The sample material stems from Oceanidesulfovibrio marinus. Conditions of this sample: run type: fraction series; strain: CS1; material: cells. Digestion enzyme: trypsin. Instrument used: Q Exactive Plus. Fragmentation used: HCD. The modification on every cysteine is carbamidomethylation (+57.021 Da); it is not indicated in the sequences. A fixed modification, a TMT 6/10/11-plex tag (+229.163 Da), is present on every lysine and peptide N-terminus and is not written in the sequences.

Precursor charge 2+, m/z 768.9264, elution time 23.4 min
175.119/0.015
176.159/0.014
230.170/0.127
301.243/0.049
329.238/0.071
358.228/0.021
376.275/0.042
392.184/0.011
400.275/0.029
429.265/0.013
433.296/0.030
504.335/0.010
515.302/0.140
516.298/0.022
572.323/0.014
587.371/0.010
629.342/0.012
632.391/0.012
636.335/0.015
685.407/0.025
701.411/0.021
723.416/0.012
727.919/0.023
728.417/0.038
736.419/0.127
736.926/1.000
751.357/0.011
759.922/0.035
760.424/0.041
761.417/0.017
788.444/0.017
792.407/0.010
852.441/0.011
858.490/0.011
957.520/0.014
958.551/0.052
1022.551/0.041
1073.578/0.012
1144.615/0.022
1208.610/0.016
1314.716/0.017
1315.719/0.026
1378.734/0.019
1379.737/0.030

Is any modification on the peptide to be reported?
Yes, oxidation on M9.

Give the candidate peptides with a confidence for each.
VADGLSNAM[Oxidation]GK
Estimated confidence: 0.99

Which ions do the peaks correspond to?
{"230.170": "tag ion", "301.243": "a1", "329.238": "b1", "376.275": "y1", "400.275": "b2", "433.296": "y2", "515.302": "b3", "572.323": "b4", "587.371": "y4-CH4SO", "685.407": "b5", "701.411": "y5-CH4SO", "736.926": "precursor-CH4SO++", "759.922": "precursor-H2O++", "760.424": "precursor-H2O++ M+1", "788.444": "y6-CH4SO", "852.441": "y6", "957.520": "b8", "958.551": "y8-CH4SO", "1022.551": "y8", "1073.578": "y9-CH4SO", "1144.615": "y10-CH4SO", "1208.610": "y10"}

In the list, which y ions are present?
y1, y2, y6, y8 and y10.

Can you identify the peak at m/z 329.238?
m/z 329.238 is due to b1, that is, the first residue (V), charge 1+.

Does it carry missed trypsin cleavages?
There are none.

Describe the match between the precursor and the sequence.
We calculate m/z 768.9264, so the error is 0.0 ppm.